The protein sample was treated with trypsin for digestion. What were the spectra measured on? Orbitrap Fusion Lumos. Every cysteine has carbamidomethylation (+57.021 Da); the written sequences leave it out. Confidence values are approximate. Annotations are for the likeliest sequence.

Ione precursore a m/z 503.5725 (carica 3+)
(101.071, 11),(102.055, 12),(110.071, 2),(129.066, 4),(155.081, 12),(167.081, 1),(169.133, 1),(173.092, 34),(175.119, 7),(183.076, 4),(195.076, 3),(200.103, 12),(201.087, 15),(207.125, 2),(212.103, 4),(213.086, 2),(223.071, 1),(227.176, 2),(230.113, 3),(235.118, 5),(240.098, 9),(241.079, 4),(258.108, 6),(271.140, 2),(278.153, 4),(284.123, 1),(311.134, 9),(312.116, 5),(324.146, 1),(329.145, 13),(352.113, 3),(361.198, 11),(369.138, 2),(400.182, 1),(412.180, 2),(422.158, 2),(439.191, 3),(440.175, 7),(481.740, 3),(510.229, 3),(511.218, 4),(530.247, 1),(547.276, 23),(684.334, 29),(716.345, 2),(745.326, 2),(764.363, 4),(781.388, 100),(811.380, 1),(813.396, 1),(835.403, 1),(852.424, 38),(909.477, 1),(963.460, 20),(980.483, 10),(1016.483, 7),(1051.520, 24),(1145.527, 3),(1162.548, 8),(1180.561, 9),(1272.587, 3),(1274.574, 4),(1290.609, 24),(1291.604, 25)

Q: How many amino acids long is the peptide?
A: A total of 12 residues.

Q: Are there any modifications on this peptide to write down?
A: The answer is no.

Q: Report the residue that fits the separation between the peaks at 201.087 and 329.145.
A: The gap comes to 128.058. The residue that fits is glutamine (Q), residue mass 128.059.

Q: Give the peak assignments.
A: y5+ = 781.388, y6+ = 852.424, a2+ = 173.092, y4+ = 684.334, y10-NH3+ = 1291.604, y8+ = 1051.520, y10-H2O+ = 1290.609, y3+ = 547.276, y7-NH3+ = 963.460, b2+ = 201.087, b3+ = 329.145, internal AQ = 200.103, immonium E = 102.055, y2+ = 361.198, immonium Q = 101.071, y7+ = 980.483, b3-H2O+ = 311.134, y9+ = 1180.561, internal EQ-H2O = 240.098, y9-H2O+ = 1162.548, y1+ = 175.119, b4-H2O+ = 440.175, internal EQ = 258.108, b3-NH3+ = 312.116, internal PH = 235.118, y5-NH3+ = 764.363, b5-H2O+ = 511.218, b2-H2O+ = 183.076, internal EQ-CO = 230.113, internal PH-CO = 207.125, immonium H = 110.071, internal AQA = 271.140, internal HW = 324.146, internal EAQA = 400.182, y6-NH3+ = 835.403, y3-NH3+ = 530.247

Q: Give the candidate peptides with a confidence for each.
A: {"AEQEAQAPHWWR": "high"}